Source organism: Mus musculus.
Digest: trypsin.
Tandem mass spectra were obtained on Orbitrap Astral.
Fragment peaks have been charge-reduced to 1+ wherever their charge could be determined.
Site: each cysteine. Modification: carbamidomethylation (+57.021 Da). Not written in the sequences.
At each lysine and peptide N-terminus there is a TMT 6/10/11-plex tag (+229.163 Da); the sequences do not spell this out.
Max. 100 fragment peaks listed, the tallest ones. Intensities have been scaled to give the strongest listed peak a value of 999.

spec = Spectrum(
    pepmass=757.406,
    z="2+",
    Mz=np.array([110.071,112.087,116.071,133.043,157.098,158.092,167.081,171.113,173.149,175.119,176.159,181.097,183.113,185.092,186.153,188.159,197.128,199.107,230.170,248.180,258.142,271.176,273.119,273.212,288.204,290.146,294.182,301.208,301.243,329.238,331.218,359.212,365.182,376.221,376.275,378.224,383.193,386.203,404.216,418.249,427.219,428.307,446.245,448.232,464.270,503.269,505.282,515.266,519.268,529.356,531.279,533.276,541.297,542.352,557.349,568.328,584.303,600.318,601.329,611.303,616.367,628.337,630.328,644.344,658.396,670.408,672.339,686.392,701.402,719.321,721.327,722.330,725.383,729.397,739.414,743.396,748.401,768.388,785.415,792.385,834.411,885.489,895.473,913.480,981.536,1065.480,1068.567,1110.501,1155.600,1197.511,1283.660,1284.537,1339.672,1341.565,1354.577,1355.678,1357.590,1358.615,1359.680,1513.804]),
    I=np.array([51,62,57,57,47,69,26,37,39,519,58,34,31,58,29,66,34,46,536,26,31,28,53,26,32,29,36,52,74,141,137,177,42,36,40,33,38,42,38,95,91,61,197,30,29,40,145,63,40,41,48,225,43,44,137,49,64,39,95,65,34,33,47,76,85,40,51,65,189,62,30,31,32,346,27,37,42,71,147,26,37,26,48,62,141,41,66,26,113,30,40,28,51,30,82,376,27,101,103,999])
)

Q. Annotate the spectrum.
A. 175.12 y1 | 290.15 y2 | 601.33 y5 | 785.42 y7 | 981.54 y9 | 1068.57 y10 | 1155.60 y11 | 359.21 b1 | 446.25 b2 | 533.28 b3 | 630.33 b4 | 729.40 b5 | 913.48 b7 | 158.09 y1-17 | 273.12 y2-17 | 386.20 y3-17 | 584.30 y5-17 | 768.39 y7-17 | 515.27 b3-18 | 895.47 b7-18 | 331.22 a1 | 418.25 a2 | 505.28 a3 | 701.40 a5 | 885.49 a7 | 748.40 precursor-18^2+ | 1513.80 precursor | 294.18 int PVP | 383.19 int PSPT | 427.22 int PTLD | 611.30 int PSPTLD | 112.09 imm(R-17) | 230.17 tag ion

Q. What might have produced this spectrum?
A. ESSPVPSPTLDR [99%]

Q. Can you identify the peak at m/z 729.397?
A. The ion at m/z 729.397 is b5, corresponding to the first 5 residues (ESSPV), charge 1+.